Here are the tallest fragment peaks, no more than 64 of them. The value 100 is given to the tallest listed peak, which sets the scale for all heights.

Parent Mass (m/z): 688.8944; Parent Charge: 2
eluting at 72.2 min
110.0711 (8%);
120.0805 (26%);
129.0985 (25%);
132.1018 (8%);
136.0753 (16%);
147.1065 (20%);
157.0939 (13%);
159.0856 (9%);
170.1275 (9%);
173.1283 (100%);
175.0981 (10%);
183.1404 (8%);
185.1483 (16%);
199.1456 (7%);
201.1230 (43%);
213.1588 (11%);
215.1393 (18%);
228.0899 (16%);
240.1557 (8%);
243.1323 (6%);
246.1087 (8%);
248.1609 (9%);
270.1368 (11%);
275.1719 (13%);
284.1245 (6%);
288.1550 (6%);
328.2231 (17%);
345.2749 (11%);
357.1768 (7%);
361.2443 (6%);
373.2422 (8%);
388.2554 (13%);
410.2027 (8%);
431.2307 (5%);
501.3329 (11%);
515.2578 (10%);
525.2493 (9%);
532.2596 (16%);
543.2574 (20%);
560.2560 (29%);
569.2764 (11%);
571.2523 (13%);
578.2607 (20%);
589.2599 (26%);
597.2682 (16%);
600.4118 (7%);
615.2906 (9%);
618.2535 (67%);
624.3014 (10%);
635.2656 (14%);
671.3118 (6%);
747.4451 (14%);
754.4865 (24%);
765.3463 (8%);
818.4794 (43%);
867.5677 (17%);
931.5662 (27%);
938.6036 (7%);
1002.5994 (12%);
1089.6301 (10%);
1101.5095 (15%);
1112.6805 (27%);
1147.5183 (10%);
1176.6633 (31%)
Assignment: SISSALAM[Oxidation]VLLGAK (98%)
Intensity explained: 38% | Backbone bonds with an ion: 10 of 13 | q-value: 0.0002 | Measured neutral mass: 1375.774 Da | Specificity: one end was not made by the enzyme
Assigned peaks:
173.1283	a2
201.1230	b2
246.1087	int(SSA)
275.1719	y3
288.1550	b3
357.1768	b4-H2O
388.2554	y4
431.2307	int(LAM[Oxidation]V)
501.3329	y5
600.4118	y6
747.4451	y7
754.4865	y8-CH4SO
818.4794	y8
867.5677	y9-CH4SO
931.5662	y9
938.6036	y10-CH4SO
1002.5994	y10
1089.6301	y11
1176.6633	y12

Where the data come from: Digestion protease: trypsin.